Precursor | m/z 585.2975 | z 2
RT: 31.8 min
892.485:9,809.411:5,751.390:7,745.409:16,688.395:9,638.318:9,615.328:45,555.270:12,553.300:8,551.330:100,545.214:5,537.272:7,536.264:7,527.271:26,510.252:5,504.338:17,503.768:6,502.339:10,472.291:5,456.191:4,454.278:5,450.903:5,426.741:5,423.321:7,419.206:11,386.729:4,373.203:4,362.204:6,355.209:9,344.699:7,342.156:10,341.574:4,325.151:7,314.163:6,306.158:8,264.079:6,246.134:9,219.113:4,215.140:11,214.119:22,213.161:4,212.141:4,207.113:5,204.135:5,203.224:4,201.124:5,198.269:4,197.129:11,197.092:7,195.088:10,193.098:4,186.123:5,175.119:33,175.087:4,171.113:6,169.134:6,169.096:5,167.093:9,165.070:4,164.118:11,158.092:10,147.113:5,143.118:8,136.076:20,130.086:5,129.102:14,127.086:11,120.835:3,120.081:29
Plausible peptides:
* VNFGHPVPM[Oxidation]R, probability 0.95
PTMs: oxidation on M9
Calculated monoisotopic mass: 1168.5811 Da
Error: -0.6 ppm
Matched intensity: 53%
Bond coverage: 5 of 9
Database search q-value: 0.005
Protein: Aminopeptidase (PTSG_02947, F2U3T3)
Position in protein: 538-547
Protein's organism: Salpingoeca rosetta
Measured neutral mass: 1168.580 Da
Fragment assignments: 175.119 -> y1 +R; 419.206 -> y3 +PM[Oxidation]; 615.328 -> y5 +PV; 809.411 -> y7 +GH; 214.119 -> b2 +VN; 555.270 -> b5 +FGH; 751.390 -> b7 +PV; 158.092 -> y1-NH3; 355.209 -> y3-CH4SO; 454.278 -> y4-CH4SO; 551.330 -> y5-CH4SO; 688.395 -> y6-CH4SO; 745.409 -> y7-CH4SO; 892.485 -> y8-CH4SO; 197.092 -> b2-NH3; 186.123 -> a2; 527.271 -> a5; 553.300 -> precursor-CH4SO^2; 342.156 -> int. FGH; 120.081 -> immonium F

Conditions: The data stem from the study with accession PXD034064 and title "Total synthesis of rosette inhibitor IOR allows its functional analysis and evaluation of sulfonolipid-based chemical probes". Enzyme: trypsin.